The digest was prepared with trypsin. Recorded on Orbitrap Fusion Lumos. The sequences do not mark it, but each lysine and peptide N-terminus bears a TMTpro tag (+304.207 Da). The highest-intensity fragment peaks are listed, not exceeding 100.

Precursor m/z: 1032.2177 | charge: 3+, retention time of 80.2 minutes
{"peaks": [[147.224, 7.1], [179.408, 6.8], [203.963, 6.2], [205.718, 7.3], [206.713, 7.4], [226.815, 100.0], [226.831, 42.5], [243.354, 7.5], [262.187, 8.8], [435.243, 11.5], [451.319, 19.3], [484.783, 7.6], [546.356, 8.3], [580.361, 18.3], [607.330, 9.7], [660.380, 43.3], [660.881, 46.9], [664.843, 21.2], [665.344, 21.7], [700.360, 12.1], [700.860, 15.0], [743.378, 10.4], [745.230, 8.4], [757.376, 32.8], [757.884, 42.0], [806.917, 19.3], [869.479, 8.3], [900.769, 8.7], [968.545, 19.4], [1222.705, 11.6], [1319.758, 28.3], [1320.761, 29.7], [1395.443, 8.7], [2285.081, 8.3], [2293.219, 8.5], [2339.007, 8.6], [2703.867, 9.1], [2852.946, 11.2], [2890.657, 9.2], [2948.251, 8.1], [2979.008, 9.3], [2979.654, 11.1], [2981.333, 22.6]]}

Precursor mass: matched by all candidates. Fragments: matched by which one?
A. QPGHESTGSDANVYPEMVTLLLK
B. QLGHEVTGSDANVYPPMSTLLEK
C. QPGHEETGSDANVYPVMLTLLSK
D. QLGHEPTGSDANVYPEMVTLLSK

Selected: B, QLGHEVTGSDANVYPPMSTLLEK. b and y ion matches: 1 for A, 15 for B, 1 for C and 4 for D.

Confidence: 98%
Marked peaks:
m/z 451.319: y1
m/z 580.361: y2
m/z 1222.705: y8
m/z 1319.758: y9
m/z 660.380: y9++
m/z 546.356: b2
m/z 869.479: b5
m/z 435.243: b5++
m/z 968.545: b6
m/z 484.783: b6++
m/z 607.330: b9++
m/z 664.843: b10++
m/z 700.360: b11++
m/z 757.376: b12++
m/z 806.917: b13++
m/z 660.881: y9++ iso1
m/z 665.344: b10++ iso1
m/z 700.860: b11++ iso1
m/z 757.884: b12++ iso1
m/z 1320.761: y9 iso1